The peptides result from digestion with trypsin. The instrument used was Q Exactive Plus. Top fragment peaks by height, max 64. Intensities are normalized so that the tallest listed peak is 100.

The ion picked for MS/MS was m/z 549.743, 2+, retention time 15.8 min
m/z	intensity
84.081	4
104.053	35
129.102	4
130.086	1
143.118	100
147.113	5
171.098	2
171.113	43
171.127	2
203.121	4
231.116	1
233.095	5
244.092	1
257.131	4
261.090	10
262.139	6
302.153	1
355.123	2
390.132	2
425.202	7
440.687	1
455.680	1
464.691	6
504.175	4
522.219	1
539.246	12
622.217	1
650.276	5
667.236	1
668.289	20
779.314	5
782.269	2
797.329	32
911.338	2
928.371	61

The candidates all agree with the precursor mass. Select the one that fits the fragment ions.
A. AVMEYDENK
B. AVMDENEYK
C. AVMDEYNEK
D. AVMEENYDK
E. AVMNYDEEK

It is D, AVMEENYDK.

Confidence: 99%
Matched peaks:
| m/z | ion |
|---|---|
| 143.118 | a2+ |
| 928.371 | y7+ |
| 171.113 | b2+ |
| 104.053 | imm M |
| 797.329 | y6+ |
| 668.289 | y5+ |
| 539.246 | y4+ |
| 261.090 | internal ME |
| 425.202 | y3+ |
| 464.691 | y7++ |
| 262.139 | y2+ |
| 233.095 | internal ME-CO |
| 779.314 | y6-H2O+ |
| 650.276 | y5-H2O+ |
| 147.113 | y1+ |
| 203.121 | internal VM-CO |
| 504.175 | internal MEEN |
| 84.081 | imm K-NH3 |
| 129.102 | y1-H2O+ |
| 390.132 | internal MEE |
| 911.338 | y7-NH3+ |
| 231.116 | internal VM |
| 302.153 | b3+ |
| 130.086 | y1-NH3+ |
| 244.092 | internal EN |
| 522.219 | y4-NH3+ |
| 455.680 | y7-H2O++ |